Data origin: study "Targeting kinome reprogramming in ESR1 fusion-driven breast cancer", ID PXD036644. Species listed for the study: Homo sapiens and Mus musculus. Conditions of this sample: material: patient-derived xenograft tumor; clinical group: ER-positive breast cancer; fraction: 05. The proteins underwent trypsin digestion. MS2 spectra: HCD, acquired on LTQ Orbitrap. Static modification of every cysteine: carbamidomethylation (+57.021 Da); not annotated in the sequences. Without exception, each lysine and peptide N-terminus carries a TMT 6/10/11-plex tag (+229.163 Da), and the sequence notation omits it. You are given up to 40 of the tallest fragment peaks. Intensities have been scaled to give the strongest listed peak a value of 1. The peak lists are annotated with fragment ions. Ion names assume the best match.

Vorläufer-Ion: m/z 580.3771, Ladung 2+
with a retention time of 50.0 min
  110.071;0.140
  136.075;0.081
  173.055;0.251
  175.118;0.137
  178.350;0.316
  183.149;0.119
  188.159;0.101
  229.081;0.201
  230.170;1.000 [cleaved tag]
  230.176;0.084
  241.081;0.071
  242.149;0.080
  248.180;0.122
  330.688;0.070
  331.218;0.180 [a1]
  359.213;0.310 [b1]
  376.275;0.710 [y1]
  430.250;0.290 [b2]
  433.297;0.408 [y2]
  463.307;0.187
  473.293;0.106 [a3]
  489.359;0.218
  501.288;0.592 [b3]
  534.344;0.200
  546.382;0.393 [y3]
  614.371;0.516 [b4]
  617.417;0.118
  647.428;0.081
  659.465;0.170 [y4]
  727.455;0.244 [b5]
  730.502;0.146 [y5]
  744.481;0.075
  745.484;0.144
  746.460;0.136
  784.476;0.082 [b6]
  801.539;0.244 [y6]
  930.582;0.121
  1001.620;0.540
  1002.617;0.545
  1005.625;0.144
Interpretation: EAAILGK
Certainty: firm, 99%
Not ruled out: none close
PTMs: only the fixed ones
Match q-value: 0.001
Protein: Thioredoxin reductase 3 (TXNRD3, Q86VQ6)
Protein's organism: Homo sapiens
Precursor neutral mass: 1158.740 Da
Residues whose order the peaks leave open: none